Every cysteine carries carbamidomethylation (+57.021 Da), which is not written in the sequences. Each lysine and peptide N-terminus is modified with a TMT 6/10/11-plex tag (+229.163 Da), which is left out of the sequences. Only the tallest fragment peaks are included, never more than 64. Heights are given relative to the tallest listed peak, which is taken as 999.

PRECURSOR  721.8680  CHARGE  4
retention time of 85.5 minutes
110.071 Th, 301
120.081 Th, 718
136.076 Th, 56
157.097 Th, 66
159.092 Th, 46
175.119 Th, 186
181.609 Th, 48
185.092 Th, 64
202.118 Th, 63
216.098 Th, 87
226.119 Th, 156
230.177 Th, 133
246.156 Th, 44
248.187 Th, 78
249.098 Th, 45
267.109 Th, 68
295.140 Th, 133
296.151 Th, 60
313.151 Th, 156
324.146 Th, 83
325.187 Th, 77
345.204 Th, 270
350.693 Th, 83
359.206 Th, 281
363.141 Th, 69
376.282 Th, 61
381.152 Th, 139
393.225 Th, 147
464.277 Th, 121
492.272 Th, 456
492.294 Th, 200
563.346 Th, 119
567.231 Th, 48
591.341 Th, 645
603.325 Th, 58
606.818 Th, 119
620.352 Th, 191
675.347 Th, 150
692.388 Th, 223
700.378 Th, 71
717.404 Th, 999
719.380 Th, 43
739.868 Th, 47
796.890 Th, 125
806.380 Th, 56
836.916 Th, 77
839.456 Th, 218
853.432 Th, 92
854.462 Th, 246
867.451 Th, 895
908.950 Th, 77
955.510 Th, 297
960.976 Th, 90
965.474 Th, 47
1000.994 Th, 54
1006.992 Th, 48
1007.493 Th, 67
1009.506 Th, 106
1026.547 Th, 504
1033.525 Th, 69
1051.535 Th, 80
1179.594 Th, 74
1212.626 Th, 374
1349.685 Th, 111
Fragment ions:
| m/z | ion |
|---|---|
| 175.119 | y1 +R |
| 246.156 | y2 +A |
| 393.225 | y3 +F |
| 492.294 | y4 +V |
| 620.352 | y5 +Q |
| 717.404 | y6 +P |
| 359.206 | y6++ |
| 854.462 | y7 +H |
| 955.510 | y8 +T |
| 1026.547 | y9 +A |
| 1212.626 | y10 +W |
| 606.818 | y10++ |
| 1349.685 | y11 +H |
| 675.347 | y11++ |
| 739.868 | y12++ +E |
| 796.890 | y13++ +N |
| 853.432 | y14++ +I |
| 960.976 | y16++ +SQ |
| 1009.506 | y17++ +P |
| 867.451 | b5 |
| 1051.535 | b7 +PS |
| 1179.594 | b8 +Q |
| 836.916 | b12++ |
| 965.474 | b14++ +WA |
| 603.325 | y5-NH3 |
| 700.378 | y6-NH3 |
| 350.693 | y6-NH3++ |
| 908.950 | y15-NH3++ |
| 1000.994 | y17-NH3++ |
| 1033.525 | b7-H2O |
| 1006.992 | b15-H2O++ |
| 839.456 | a5 |
| 157.097 | internal-PS-CO |
| 185.092 | internal-PS |
| 216.098 | internal-SQ |
| 226.119 | internal-PQ |
| 249.098 | internal-EH-H2O |
| 267.109 | internal-EH |
| 295.140 | internal-PSQ-H2O |
| 296.151 | internal-HW-CO |
| 313.151 | internal-PSQ |
| 324.146 | internal-HW |
| 325.187 | internal-PQV |
| 363.141 | internal-NEH-H2O |
| 381.152 | internal-NEH |
| 567.231 | internal-NEHW |
| 110.071 | immonium H |
| 120.081 | immonium F |
| 159.092 | immonium W |
| 1007.493 | b15-H2O++ iso1 |
Top hit: DFVEFPSQINEHWATHPQVFAR
Confidence in the match: near certain, 99%
Formula: C131[13C]4H191N34[15N]O36
Theoretical neutral mass: 2883.4296 Da
Precursor mass error: +4.6 ppm
Share of listed intensity explained: 78%
Source protein: Dipeptidyl carboxypeptidase (dcp, P24171)
Position in protein: 496-517
Organism: Escherichia coli
Measured neutral mass: 2883.443 Da

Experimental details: Species sampled: Escherichia coli. The sample: strain: DH5-alpha; material: cell lysate digest; medium: LB broth. Proteolysis was carried out with trypsin. How were the spectra acquired? On Orbitrap Fusion, using HCD.